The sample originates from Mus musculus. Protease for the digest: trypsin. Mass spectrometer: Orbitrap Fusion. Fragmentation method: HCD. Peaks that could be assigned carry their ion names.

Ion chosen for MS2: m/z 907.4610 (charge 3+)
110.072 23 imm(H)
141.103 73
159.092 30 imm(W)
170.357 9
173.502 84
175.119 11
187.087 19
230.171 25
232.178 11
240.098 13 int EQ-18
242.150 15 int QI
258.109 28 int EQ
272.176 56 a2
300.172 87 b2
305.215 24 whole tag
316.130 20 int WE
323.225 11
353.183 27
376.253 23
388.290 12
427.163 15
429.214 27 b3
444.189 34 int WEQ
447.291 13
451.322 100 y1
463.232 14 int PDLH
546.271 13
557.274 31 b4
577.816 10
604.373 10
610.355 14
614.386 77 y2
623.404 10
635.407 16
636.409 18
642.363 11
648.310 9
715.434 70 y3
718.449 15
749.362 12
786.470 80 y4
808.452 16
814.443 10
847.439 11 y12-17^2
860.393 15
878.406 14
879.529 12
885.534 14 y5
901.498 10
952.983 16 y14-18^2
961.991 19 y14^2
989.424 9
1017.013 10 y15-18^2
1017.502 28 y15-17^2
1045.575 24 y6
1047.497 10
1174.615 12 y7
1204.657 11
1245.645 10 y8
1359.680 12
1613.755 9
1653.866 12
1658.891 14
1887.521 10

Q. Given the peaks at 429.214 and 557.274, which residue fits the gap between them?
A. Delta = 128.060; match: glutamine (Q) (residue mass 128.059).

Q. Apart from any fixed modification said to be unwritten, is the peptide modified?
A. Yes, this peptide has carbamidomethylation on C15 and a TMTpro tag on K20.

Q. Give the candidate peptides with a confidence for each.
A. IWEQIQPDLHTNAEC[Carbamidomethyl]VATYK[TMTpro] - 0.99

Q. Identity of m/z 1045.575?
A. For m/z 1045.575, the assignment is y6: the last 6 residues (CVATYK), charge 1+.

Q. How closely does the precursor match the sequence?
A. Calculated m/z: 907.4606; error: +0.4 ppm.